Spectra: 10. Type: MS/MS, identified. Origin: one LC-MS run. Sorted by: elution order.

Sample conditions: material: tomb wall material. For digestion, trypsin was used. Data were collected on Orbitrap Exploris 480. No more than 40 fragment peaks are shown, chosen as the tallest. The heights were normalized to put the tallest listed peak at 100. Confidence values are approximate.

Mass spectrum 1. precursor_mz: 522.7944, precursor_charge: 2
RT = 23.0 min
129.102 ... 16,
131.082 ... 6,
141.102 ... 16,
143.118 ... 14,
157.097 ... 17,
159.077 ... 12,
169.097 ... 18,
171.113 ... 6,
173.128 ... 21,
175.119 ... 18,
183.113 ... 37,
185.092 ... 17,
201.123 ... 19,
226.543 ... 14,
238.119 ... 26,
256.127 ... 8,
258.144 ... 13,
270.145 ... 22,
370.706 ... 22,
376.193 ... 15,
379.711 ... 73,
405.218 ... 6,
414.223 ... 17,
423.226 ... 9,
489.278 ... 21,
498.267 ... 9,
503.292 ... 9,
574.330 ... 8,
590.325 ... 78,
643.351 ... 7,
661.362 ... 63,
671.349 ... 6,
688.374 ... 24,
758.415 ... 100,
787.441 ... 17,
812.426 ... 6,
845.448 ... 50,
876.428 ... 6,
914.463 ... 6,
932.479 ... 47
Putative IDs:
1. SAVVNAASVAR (confidence 90%)
Precursor mass error: +1.8 ppm | Observed mass: 1043.574 Da
Assigned peaks: 688.374 = y7; 175.119 = y1; 787.441 = y8; 258.144 = b3; 159.077 = b2; 503.292 = y5; 574.330 = y6; 131.082 = a2; 671.349 = y7-NH3
Probably mixed in: LSSPATLNSR (2+), giving 201.123 = b2; 376.193 = y3; 489.278 = y4; 590.325 = y5; 661.362 = y6; 758.415 = y7; 845.448 = y8; 932.479 = y9

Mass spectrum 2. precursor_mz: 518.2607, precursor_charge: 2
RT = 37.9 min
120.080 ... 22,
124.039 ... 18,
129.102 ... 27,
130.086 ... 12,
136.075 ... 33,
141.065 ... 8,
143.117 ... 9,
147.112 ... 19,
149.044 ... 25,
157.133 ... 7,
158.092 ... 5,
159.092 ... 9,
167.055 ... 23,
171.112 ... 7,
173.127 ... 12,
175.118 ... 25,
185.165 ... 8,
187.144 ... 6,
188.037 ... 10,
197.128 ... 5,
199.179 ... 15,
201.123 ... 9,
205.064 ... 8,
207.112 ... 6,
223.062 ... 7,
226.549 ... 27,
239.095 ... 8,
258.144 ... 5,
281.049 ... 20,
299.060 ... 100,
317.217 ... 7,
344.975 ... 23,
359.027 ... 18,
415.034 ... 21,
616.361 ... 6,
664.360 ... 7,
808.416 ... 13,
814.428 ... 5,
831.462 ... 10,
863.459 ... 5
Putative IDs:
1. GM[Oxidation]NTLADAVK (confidence 90%)
Precursor mass error: +0.2 ppm | Observed mass: 1034.507 Da
Assigned peaks: 129.102 = y1-H2O; 147.112 = y1; 130.086 = y1-NH3; 831.462 = y8; 205.064 = b2; 141.065 = b2-CH4SO; 317.217 = y3; 616.361 = y6; 814.428 = y8-NH3

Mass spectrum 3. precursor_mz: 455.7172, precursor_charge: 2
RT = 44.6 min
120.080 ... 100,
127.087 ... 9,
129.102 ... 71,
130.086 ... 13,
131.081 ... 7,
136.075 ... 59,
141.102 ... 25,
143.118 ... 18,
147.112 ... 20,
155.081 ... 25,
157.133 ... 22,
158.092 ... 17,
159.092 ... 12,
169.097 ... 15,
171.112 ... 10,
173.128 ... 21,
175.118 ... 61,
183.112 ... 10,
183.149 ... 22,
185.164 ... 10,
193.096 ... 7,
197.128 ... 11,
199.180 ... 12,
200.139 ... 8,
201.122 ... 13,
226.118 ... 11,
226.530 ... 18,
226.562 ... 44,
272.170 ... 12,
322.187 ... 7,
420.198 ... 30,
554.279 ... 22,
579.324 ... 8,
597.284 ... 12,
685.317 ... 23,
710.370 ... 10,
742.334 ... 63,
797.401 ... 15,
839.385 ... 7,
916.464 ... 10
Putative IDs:
1. APGMTMFR (confidence 99%)
Precursor mass error: -0.3 ppm | Observed mass: 909.420 Da
Assigned peaks: 120.080 = F immonium; 742.334 = y6; 175.118 = y1; 420.198 = y7^2; 141.102 = a2; 155.081 = int. PG; 685.317 = y5; 554.279 = y4; 158.092 = y1-NH3; 169.097 = b2; 226.118 = b3; 127.087 = int. PG-CO; 839.385 = y7; 322.187 = y2

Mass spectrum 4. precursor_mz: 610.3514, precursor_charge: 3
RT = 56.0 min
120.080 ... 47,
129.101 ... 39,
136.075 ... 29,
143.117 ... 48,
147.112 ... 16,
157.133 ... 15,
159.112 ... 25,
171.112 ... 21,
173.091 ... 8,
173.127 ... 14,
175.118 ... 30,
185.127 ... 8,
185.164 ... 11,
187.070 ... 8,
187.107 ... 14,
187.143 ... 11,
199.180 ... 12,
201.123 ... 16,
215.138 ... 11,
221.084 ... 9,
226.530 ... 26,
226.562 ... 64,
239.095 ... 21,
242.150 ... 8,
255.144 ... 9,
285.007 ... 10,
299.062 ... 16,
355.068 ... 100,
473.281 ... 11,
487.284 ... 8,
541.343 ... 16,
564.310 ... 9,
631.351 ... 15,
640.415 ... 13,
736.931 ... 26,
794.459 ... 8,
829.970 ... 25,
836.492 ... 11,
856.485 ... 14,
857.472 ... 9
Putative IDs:
1. GLADIRPLHSEVGVIPR (confidence 99%)
Precursor mass error: +0.2 ppm | Observed mass: 1828.032 Da
Assigned peaks: 143.117 = a2; 175.118 = y1; 736.931 = y13^2; 829.970 = y15^2; 171.112 = b2; 541.343 = y5; 856.485 = y8; 640.415 = y6; 836.492 = b8; 255.144 = y2-NH3; 487.284 = b9^2; 794.459 = y14^2; 242.150 = b3

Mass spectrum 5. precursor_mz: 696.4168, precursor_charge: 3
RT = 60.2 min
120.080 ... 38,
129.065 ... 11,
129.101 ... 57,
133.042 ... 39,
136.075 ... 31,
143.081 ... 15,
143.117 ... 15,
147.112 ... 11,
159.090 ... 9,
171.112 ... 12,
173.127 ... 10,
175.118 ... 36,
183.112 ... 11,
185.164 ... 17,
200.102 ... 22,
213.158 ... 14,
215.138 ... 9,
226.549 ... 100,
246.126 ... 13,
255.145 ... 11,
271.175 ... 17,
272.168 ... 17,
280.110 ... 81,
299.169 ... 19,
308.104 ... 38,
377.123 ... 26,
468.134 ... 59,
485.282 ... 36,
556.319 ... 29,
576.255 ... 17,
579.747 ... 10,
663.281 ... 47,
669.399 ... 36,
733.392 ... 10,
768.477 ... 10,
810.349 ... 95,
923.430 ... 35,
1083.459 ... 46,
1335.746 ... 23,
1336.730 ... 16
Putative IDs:
1. AAGVVLLKPASPGTGVIAGGPVR (confidence 90%)
Precursor mass error: +1.1 ppm | Observed mass: 2086.229 Da
Assigned peaks: 669.399 = y7; 485.282 = y5; 175.118 = y1; 556.319 = y6; 1335.746 = y15; 200.102 = b3; 299.169 = b4; 271.175 = a4; 143.081 = b2; 768.477 = y8

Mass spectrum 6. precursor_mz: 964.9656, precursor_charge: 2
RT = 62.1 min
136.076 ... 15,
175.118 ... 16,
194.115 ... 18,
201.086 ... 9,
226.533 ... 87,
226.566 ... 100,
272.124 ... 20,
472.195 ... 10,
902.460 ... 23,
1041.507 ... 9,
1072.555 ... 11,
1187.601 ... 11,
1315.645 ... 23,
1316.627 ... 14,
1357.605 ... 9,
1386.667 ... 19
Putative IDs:
1. AAEAEAAGADAVGAEDLIER (confidence 90%)
Precursor mass error: +2.2 ppm | Observed mass: 1927.917 Da
Assigned peaks: 902.460 = y8; 1315.645 = y13; 272.124 = b3; 1386.667 = y14; 175.118 = y1; 1187.601 = y11; 1072.555 = y10; 472.195 = b5

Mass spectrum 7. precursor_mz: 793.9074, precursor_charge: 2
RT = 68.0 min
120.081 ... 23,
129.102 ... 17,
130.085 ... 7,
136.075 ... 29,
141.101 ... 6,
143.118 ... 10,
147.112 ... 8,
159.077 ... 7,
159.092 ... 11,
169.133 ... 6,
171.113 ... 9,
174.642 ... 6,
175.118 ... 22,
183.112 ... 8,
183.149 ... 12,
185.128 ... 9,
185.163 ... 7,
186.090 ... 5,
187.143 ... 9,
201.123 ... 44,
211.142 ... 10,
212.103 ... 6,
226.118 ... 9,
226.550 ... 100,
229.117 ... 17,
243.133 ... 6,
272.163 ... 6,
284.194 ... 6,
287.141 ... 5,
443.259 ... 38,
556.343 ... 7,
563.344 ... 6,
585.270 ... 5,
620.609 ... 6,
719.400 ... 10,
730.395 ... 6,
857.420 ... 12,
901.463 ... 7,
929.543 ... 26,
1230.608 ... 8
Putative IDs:
1. DIEGENPLYLPQAK (confidence 90%)
Precursor mass error: +0.9 ppm | Observed mass: 1585.800 Da
Assigned peaks: 201.123 = a2; 443.259 = y4; 136.075 = Y immonium; 929.543 = y8; 129.102 = y1-H2O; 229.117 = b2; 719.400 = y6; 147.112 = y1; 556.343 = y5; 130.085 = y1-NH3

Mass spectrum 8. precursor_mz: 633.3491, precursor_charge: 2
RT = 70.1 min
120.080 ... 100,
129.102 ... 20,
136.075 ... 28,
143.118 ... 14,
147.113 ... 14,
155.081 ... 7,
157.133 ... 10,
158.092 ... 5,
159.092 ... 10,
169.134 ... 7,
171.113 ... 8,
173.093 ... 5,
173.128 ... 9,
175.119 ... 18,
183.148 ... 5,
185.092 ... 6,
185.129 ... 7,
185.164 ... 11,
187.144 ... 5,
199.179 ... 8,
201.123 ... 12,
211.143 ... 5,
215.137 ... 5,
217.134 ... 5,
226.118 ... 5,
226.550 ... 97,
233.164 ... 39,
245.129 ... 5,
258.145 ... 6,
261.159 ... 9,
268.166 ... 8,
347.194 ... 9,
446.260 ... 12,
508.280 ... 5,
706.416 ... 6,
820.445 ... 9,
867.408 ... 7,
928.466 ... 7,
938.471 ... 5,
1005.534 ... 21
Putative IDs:
1. FLGQNFIVAEK (confidence 99%)
Precursor mass error: +1.6 ppm | Observed mass: 1264.684 Da
Assigned peaks: 120.080 = F immonium; 233.164 = a2; 1005.534 = y9; 129.102 = y1-H2O; 147.113 = y1; 446.260 = y4; 347.194 = y3; 261.159 = b2; 820.445 = b7; 706.416 = y6; 258.145 = y2-H2O

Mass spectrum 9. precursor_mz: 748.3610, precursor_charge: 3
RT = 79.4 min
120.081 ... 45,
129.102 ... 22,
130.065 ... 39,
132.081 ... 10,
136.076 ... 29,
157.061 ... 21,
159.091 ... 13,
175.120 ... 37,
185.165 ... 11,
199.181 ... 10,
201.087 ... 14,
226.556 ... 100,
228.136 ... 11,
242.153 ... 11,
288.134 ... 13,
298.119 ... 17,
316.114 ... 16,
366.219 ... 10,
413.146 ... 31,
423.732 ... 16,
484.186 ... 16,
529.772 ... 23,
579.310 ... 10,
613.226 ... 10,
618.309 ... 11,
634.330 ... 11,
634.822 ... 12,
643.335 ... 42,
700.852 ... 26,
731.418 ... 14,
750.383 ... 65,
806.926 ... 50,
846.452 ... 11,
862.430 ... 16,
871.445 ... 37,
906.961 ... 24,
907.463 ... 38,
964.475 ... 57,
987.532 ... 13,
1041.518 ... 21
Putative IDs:
1. EWDAEIVDQVPDDRITWR (confidence 99%)
Precursor mass error: -1.9 ppm | Observed mass: 2242.061 Da
Assigned peaks: 750.383 = y12^2; 964.475 = y16^2; 806.926 = y13^2; 643.335 = y10^2; 907.463 = y15^2 M+1; 871.445 = y14^2; 175.120 = y1; 413.146 = b3-H2O; 700.852 = y11^2; 906.961 = y15^2; 529.772 = y8^2; 1041.518 = y8-NH3; 298.119 = b2-H2O; 862.430 = y14-H2O^2; 484.186 = b4-H2O; 316.114 = int. DAE; 423.732 = y6^2; 201.087 = int. AE; 731.418 = y5; 159.091 = W immonium; 288.134 = a2; 634.822 = y10-NH3^2; 634.330 = y10-H2O^2; 228.136 = int. QV; 846.452 = y6; 366.219 = y5^2; 579.310 = y9^2; 613.226 = b5-H2O

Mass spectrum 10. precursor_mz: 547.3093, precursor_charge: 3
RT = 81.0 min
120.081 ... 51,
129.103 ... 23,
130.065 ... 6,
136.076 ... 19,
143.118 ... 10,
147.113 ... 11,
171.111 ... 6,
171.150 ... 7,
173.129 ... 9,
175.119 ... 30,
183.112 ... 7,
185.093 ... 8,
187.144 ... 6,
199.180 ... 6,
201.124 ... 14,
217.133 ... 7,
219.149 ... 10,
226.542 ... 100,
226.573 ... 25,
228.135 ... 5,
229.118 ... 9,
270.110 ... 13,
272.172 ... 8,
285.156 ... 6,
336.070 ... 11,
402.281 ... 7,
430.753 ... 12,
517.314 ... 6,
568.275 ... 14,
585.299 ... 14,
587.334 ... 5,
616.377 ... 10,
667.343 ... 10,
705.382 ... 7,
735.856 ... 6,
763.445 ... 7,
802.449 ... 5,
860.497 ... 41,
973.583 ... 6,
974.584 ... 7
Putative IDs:
1. DPGLNAVIPFVDKVR (confidence 99%)
Precursor mass error: -2.0 ppm | Observed mass: 1638.906 Da
Assigned peaks: 120.081 = F immonium; 860.497 = y7; 175.119 = y1; 568.275 = b6; 270.110 = b3; 430.753 = y7^2; 667.343 = b7; 616.377 = y5; 185.093 = a2; 402.281 = y3; 763.445 = y6; 974.584 = y8 M+1; 973.583 = y8; 517.314 = y4; 285.156 = int. GLN